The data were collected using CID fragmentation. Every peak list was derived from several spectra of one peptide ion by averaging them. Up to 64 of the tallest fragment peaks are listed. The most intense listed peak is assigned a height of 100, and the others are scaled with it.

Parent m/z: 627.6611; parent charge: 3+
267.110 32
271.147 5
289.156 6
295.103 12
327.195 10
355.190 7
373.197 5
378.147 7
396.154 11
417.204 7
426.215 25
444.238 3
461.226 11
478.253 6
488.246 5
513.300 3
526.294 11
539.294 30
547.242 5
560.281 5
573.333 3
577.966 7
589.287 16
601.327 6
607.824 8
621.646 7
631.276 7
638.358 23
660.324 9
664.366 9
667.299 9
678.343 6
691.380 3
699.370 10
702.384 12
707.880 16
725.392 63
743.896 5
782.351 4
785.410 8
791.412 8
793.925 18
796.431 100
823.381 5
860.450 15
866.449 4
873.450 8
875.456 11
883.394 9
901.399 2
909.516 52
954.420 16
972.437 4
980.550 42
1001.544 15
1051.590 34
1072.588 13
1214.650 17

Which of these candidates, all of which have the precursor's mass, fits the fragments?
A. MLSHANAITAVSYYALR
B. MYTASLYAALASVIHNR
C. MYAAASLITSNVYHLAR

Which one? B, MYTASLYAALASVIHNR. Count of matched b and y ions: 1 for A, 21 for B and 3 for C.

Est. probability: 0.99
Peak labels:
ion	m/z
a2	267.110
y2-H2O	271.147
y2	289.156
b2	295.103
internal AALA	327.195
internal TASL	373.197
b3-H2O	378.147
b3	396.154
y3	426.215
y10^2	526.294
y4	539.294
y11^2	607.824
prec-H2O^3	621.646
y5	638.358
y12^2	664.366
b6	667.299
y13-NH3^2	699.370
y13^2	707.880
y6	725.392
y15-NH3^2	785.410
y15^2	793.925
y7	796.431
y16-H2O^2	866.449
y16^2	875.456
b8-H2O	883.394
b8	901.399
y8	909.516
b9-H2O	954.420
b9	972.437
y9	980.550
y10	1051.590
y11	1214.650